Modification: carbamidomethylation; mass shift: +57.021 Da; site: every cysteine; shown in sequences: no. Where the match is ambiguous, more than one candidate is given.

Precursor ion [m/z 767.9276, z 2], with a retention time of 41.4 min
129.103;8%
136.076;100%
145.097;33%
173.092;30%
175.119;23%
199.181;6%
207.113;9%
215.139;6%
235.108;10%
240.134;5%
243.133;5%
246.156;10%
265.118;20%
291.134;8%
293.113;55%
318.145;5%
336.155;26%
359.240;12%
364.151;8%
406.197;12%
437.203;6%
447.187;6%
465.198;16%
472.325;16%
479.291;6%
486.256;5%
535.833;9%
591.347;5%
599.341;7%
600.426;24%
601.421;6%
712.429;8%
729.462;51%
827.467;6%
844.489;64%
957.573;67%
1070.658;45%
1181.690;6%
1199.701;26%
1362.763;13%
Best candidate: TAYELLDEKLLAR (0.99)
PTMs: none
Formula: C69H115N17O22
Theoretical neutral mass: 1533.8403 Da
Bond coverage: 10 of 12
Fragment matches:
175.119	y1
246.156	y2
359.240	y3
472.325	y4
729.462	y6
844.489	y7
957.573	y8
479.291	y8++
1070.658	y9
535.833	y9++
1199.701	y10
1362.763	y11
173.092	b2
336.155	b3
465.198	b4
712.429	y6-NH3
827.467	y7-NH3
1181.690	y10-H2O
591.347	y10-H2O++
318.145	b3-H2O
447.187	b4-H2O
145.097	a2
437.203	a4
207.113	AY-CO internal
215.139	EL-CO internal
235.108	AY internal
243.133	EL internal
265.118	YE-CO internal
293.113	YE internal
364.151	AYE internal
406.197	YEL internal
486.256	LDEK internal
136.076	Imm-Y

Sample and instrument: Conditions of this sample: run type: standard. Precursors were fragmented using HCD. Origin: chemical peptide synthesis.